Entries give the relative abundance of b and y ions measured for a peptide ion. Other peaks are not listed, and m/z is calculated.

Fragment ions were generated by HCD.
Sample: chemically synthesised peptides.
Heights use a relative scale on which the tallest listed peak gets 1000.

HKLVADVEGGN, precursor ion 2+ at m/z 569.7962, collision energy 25
446.748/1000 b8++
892.489/617 b8
763.446/586 b7
247.104/561 y3
503.769/516 b10++
475.259/488 b9++
376.146/398 y4
478.314/394 b4
133.061/372 y1
664.378/320 b6
382.227/256 b7++
549.351/247 b5
266.161/200 b2
1006.532/141 b10
661.279/134 y7
949.510/129 b9
190.082/124 y2
379.245/102 b3
332.692/72 b6++
590.242/67 y6
1001.526/44 y10
873.431/39 y9
760.347/26 y8

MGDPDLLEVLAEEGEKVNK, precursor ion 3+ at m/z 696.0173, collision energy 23
891.978/1000 y16++
978.002/938 y18++
304.096/397 b3
949.491/347 y17++
189.069/121 b2
729.396/89 y13++
558.798/88 y10++
843.451/73 y15++
785.938/56 y14++
608.333/53 y11++
672.854/49 y12++
674.383/43 y6
1003.505/38 y9
1116.589/37 y10
261.156/31 y2
970.469/28 b18++
803.426/23 y7
932.468/22 y8
629.260/21 b6
502.256/20 y9++
742.344/20 b7
147.113/16 y1
1083.539/16 b10
401.149/15 b4
1215.658/13 y11
466.738/13 y8++
488.319/13 y4

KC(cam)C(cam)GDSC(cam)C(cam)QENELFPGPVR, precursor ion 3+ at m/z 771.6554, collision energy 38
525.314/1000 y5
672.383/390 y6
175.119/379 y1
785.467/278 y7
428.262/228 y4
621.212/128 b5
263.161/127 y5++
1028.552/103 y9
914.509/102 y8
868.275/91 b7
708.244/88 b6
371.240/78 y3
1157.595/61 y10
1028.305/49 b8
289.133/46 b2
1156.364/45 b9
764.750/38 b12++
449.164/33 b3

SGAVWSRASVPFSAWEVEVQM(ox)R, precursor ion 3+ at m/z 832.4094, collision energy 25
1001.516/1000 b10
777.392/576 y6
678.324/461 y5
906.435/455 y7
747.856/383 y12++
1092.514/331 y8
549.281/300 y4
450.213/277 y3
1403.707/265 b14
546.761/142 y8++
859.918/141 b16++
175.119/106 y1
902.448/104 b9
322.154/99 y2
216.098/82 b3
1250.583/80 y10
795.397/79 b15++
1163.551/78 y9
1494.705/76 y12
1091.031/74 y18++
1245.637/74 b12
1332.670/73 b13
797.390/69 y13++
702.357/66 b14++
666.838/61 b13++
549.788/59 b11++
315.166/55 b4
997.991/52 y17++
909.452/50 b17++
501.262/50 b10++
451.728/38 b9++
1589.786/36 b15
1140.565/32 y19++
1397.652/31 y11
623.322/22 b12++
145.061/17 b2

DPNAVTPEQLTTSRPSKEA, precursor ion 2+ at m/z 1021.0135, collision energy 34
398.167/1000 b4
1443.744/473 y13
327.130/408 b3
497.235/342 b5
598.283/201 b6
976.490/161 b18++
976.506/161 y9
722.376/152 y13++
875.458/110 y8
213.087/109 b2
1089.590/105 y10
1544.792/101 y14
772.899/97 y14++
1217.648/95 y11
963.500/91 y18++
531.277/59 y5
774.410/53 y7
1346.691/33 y12
687.378/31 y6
857.952/21 y16++
673.849/14 y12++
1065.521/13 b10
347.193/12 y3

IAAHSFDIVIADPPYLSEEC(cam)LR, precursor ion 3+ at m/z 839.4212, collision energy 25
632.306/1000 y10++
954.504/328 b9
1253.652/285 b12
1263.604/257 y10
1166.551/167 y9
1166.568/167 y20++
855.436/165 b8
477.756/132 b9++
906.435/120 y7
793.351/99 y6
1138.625/94 b11
1378.631/77 y11
1067.588/76 b10
675.856/68 b13++
725.338/63 y12++
534.298/58 b10++
175.119/57 y1
1449.668/52 y12
1035.015/52 b19++
627.325/50 b6
627.330/50 b12++
689.819/43 y11++
742.352/41 b7
448.234/40 y3
569.816/35 b11++
185.128/34 b2

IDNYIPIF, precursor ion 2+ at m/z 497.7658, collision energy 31
166.086/1000 y1
506.225/611 b4
619.309/278 b5
376.223/257 y3
343.161/234 b3
716.361/118 b6
279.170/116 y2
229.118/54 b2

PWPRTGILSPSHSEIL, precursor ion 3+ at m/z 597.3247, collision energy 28
753.917/1000 y14++
598.320/675 y5
284.139/598 b2
773.394/281 b14++
782.404/217 y7
132.102/156 y1
829.936/145 b15++
846.957/137 y15++
808.446/134 b7
461.261/115 y4
461.269/115 b8++
245.186/103 y2
665.357/90 b12++
869.436/83 y8
404.727/80 b7++
708.873/77 b13++
504.785/58 b9++
921.531/49 b8
695.362/41 b6
596.827/30 b11++
1008.562/30 b9
348.185/26 b6++
705.391/25 y13++
391.706/24 y7++
982.520/21 y9

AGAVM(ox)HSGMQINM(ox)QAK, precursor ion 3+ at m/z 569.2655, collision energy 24
607.276/1000 b12++
607.287/1000 y5
817.876/751 y15++
789.365/736 y14++
753.847/707 y13++
704.312/699 y12++
493.713/390 b10++
200.103/289 b3
720.371/245 y6
129.066/242 b2
429.683/195 b9++
986.418/177 b10
858.360/162 b9
848.429/88 y7
299.171/76 b4
550.255/75 b11++
147.113/64 y1
304.147/41 y5++

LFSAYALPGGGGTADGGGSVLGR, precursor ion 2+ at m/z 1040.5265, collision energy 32
1314.640/1000 y16
702.389/276 y8
657.823/131 y16++
1427.724/86 y17
1498.761/77 y18
348.192/62 b3
653.329/61 b6
1217.587/58 y15
419.229/35 b4
1160.565/34 y14
261.160/32 b2
232.140/28 y2
817.416/28 y9
714.365/25 y17++
1103.544/24 y13
345.224/22 y3
888.453/20 y10
1661.824/18 y19
1046.522/18 y12
766.413/17 b7
582.292/15 b5
175.119/14 y1
989.501/11 y11
609.297/10 y15++
645.368/9 y7
444.293/9 y4
588.346/8 y6
531.325/7 y5
1819.893/3 y21
580.786/3 y14++